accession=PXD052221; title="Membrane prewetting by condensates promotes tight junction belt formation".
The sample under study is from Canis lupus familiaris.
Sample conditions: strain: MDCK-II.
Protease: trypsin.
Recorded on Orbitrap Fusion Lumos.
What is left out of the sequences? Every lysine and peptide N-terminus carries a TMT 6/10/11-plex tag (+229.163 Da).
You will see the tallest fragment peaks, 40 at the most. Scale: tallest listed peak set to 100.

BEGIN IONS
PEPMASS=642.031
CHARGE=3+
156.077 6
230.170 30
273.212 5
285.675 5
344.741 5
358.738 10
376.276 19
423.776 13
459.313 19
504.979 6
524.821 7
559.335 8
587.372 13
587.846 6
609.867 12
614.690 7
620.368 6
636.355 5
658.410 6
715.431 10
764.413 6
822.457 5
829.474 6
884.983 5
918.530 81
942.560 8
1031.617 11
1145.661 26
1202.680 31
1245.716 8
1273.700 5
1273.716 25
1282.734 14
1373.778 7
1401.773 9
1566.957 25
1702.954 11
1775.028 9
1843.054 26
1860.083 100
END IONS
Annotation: y_1 +K (376.276); b_2++ +KE (358.738); b_4 +SD (918.530); b_5 +L (1031.617); b_6 +N (1145.661); b_7 +G (1202.680); b_8 +A (1273.716); b_9 +Q (1401.773); y_2-CH4SO (459.313); y_3-CH4SO (587.372); y_4-CH4SO (658.410); y_5-CH4SO (715.431); y_6-CH4SO (829.474); y_7-CH4SO (942.560); a_8 (1245.716); a_9 (1373.778); prec-NH3+++ (636.355); whole tag (230.170)
Leading candidate: KESDLNGAQM[+15.9949]K [almost certain]
PTMs: oxidation on M10
Chemical formula: C73[13C]12H145N18[15N]3O26S
Calculated mass: 1923.0704 Da
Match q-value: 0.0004
Protein: Lamin B1 (LMNB1, A0A8C0PAU8)
Species: Canis lupus
Residues whose order the peaks leave open: K1-E2, S3-D4